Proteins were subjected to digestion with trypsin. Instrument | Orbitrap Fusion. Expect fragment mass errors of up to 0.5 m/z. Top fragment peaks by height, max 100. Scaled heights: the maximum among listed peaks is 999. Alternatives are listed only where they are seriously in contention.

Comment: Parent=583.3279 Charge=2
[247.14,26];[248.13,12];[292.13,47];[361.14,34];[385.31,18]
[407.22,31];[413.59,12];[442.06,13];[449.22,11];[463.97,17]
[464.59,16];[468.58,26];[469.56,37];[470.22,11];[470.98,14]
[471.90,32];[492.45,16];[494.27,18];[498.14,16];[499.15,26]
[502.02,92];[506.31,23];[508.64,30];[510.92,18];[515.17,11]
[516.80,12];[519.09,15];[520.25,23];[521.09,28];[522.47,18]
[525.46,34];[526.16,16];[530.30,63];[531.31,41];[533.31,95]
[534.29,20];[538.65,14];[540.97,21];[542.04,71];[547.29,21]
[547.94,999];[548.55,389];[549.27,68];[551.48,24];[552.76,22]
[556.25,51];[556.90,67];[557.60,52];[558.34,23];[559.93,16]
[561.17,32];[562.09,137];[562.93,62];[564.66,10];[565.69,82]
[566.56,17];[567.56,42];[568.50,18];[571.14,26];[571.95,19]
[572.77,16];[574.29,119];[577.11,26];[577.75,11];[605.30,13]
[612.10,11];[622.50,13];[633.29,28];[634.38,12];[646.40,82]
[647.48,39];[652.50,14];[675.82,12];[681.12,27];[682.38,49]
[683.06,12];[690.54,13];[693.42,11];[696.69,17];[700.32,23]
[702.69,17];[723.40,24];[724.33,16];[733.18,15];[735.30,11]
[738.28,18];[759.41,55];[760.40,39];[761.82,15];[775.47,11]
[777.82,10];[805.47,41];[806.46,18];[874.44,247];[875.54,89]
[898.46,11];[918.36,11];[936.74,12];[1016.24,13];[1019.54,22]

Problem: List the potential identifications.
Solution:
1) YKDILGDLTK - 0.99

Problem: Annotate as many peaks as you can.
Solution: 361.14 (y3); 533.31 (y5); 646.40 (y6); 759.41 (y7); 874.44 (y8); 502.02 (y9(2+)); 292.13 (b2); 407.22 (b3); 520.25 (b4); 633.29 (b5); 805.47 (b7); 1019.54 (b9); 574.29 (prec-H2O(2+)); 534.29 (y5 isotope); 634.38 (b5 isotope); 647.48 (y6 isotope); 806.46 (b7 isotope); 875.54 (y8 isotope)

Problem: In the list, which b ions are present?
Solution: b2, b3, b4, b5, b7 and b9.

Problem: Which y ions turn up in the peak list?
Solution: y3, y5, y6, y7, y8 and y9.

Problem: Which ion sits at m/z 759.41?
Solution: Assignment for m/z 759.41: y7, i.e. the last 7 residues (ILGDLTK), charge 1+.

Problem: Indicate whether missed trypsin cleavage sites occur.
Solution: Total missed: 1 (after K2).